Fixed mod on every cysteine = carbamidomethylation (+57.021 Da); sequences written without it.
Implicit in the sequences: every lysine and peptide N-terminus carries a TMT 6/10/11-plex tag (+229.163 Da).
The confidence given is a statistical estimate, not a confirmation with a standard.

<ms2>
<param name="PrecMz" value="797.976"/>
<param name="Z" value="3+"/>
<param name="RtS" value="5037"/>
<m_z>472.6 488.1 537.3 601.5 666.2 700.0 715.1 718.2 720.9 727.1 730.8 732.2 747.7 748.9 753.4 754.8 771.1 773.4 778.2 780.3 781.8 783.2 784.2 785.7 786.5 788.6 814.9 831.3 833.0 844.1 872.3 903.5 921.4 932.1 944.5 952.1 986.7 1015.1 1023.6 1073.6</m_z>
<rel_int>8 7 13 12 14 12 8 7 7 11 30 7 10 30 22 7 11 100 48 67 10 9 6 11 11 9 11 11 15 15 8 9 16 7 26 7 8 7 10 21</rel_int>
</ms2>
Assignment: EDLEDLEEEEVS(ph)DMGNDD - fairly high
Calculated mass: 2390.9035 Da; Matched intensity: 36%; Observed mass: 2390.906 Da
Peak labels:
666.2: y6
730.8: b10++
780.3: b11++
814.9: b12-H3PO4++
831.3: b5
833.0: y7
872.3: b13-H3PO4++
921.4: b13++
932.1: y8
944.5: b6
1023.6: b16-H3PO4++
1073.6: b7

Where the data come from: The material is from Homo sapiens. The protease here was trypsin. Spectra were recorded on Orbitrap Fusion Lumos using CID fragmentation. Expect fragment mass errors of up to 0.5 m/z.